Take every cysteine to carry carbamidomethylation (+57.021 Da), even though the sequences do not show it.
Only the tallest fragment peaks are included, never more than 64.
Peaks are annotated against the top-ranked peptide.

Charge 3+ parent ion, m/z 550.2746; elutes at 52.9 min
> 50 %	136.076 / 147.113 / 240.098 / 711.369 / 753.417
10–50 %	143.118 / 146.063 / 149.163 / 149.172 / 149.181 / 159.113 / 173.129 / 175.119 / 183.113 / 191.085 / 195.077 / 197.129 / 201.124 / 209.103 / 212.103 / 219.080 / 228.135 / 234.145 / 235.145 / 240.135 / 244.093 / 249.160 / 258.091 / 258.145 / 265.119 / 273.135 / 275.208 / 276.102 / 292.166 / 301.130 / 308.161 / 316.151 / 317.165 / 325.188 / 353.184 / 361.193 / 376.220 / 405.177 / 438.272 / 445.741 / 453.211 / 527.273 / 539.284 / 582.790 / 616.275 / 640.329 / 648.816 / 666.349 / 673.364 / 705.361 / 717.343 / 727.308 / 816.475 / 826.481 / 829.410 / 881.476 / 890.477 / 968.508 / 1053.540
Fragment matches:
- y1, 147.113
- y2, 275.208
- y3, 438.272
- y6, 753.417
- y7, 890.477
- y7++, 445.741
- y8, 1053.540
- y8++, 527.273
- y10++, 648.816
- y11++, 705.361
- b2, 240.098
- b3, 353.184
- y9-H2O++, 582.790
- a2, 212.103
- a3, 325.188
- internal SEV, 316.151
- internal HSEV, 453.211
- imm Y, 136.076
Putative peptide: (pyro)-QQLNEYHSEVYKK
Confidence in the match: 90%
PTMs: cyclisation to pyroglutamate on the N-terminus | Theoretical neutral mass: 1647.7893 Da | Error: +7.7 ppm | Share of listed intensity explained: 40% | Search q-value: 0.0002 | Species: Fusobacterium nucleatum

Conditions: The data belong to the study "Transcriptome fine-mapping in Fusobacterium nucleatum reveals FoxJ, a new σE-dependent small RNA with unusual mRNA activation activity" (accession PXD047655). The origin of the sample is Fusobacterium nucleatum subsp. nucleatum ATCC 23726. Protease used: trypsin. For these measurements the instrument was Orbitrap Fusion and fragmentation was done by HCD.